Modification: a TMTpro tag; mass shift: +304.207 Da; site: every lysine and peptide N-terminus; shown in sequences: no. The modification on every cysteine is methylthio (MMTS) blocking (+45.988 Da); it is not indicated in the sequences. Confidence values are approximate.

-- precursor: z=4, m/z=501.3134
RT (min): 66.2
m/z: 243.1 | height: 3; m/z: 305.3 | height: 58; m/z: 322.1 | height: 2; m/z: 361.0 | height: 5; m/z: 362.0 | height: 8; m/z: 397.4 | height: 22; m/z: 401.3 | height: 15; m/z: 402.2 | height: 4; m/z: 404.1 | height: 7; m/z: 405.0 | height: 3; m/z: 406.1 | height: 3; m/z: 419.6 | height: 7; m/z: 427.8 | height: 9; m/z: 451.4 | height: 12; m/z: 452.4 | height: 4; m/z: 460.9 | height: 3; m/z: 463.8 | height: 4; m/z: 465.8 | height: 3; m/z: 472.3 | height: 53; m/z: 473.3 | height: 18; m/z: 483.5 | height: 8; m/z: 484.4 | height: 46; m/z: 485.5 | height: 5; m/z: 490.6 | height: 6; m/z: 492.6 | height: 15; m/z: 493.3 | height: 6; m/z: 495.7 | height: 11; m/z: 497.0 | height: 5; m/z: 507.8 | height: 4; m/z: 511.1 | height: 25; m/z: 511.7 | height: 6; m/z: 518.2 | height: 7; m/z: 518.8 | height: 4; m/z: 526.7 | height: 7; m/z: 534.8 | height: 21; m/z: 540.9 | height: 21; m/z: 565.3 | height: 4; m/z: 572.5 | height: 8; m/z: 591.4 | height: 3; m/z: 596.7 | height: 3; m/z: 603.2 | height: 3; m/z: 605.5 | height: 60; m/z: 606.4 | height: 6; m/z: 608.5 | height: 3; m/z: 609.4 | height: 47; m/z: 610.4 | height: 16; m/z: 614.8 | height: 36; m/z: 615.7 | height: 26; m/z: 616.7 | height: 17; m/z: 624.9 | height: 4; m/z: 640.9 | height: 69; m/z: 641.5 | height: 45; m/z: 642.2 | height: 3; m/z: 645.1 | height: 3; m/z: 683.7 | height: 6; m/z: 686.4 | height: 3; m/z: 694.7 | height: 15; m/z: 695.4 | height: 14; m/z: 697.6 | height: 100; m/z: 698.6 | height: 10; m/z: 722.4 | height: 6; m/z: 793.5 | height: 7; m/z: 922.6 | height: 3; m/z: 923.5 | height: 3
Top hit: TKEIEAIHAILR
Certainty: 0.99
Other contenders: none
Formula: C78[13C]14H158N20[15N]4O24
Precursor mass error: +0.7 ppm
Backbone bonds with an ion: 7 of 11
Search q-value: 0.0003
Organism: Homo sapiens
Observed mass: 2001.224 Da
Residues whose order the peaks leave open: T1-E3, I10-R12
Matched peaks:
y3+ 401.3
y4+ 472.3
y5+ 609.4
y5++ 305.3
y6+ 722.4
y6++ 362.0
y7+ 793.5
y7++ 397.4
y8+ 922.6
b3++ 484.4
b4++ 540.9
b5++ 605.5
b6++ 640.9
b7++ 697.6
b8+++ 511.1
b9+++ 534.8
y3+ isotope 402.2
y4+ isotope 473.3
y5+ isotope 610.4

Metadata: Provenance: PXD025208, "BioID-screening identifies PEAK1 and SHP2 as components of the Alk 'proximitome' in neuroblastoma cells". Taxon: Homo sapiens. Sample conditions: strain: neuroblastoma cell line expressing inducible ALK-BirA*; material: cells; extract: streptavidin pull-down of biotinylated proteins. Digested with trypsin. Fragmentation: CID; instrument: Orbitrap Fusion Lumos. Fragment m/z values are accurate only to about 0.5.